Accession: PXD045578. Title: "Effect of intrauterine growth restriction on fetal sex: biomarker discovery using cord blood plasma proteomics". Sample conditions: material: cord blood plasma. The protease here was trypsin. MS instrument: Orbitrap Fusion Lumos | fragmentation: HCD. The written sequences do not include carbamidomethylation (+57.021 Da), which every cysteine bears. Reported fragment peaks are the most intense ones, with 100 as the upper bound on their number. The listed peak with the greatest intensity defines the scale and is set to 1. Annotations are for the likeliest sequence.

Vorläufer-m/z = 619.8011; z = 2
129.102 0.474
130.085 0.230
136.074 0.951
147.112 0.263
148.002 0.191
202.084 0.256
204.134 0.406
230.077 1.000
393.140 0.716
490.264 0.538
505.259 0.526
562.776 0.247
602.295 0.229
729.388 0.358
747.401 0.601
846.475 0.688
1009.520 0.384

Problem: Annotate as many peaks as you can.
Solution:
b2 230.077
immonium Y 136.074
b3 393.140
y8 846.475
y7 747.401
y5 490.264
y1-H2O 129.102
y2 204.134
y9 1009.520
y7-H2O 729.388
y1 147.112
a2 202.084
y10^2 562.776
y1-NH3 130.085

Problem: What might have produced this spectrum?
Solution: NDYVEKGTQGK
Match confidence: confident

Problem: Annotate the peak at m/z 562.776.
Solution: The peak at m/z 562.776 is the ion y10^2, which here means the last 10 residues (DYVEKGTQGK), charge 2+.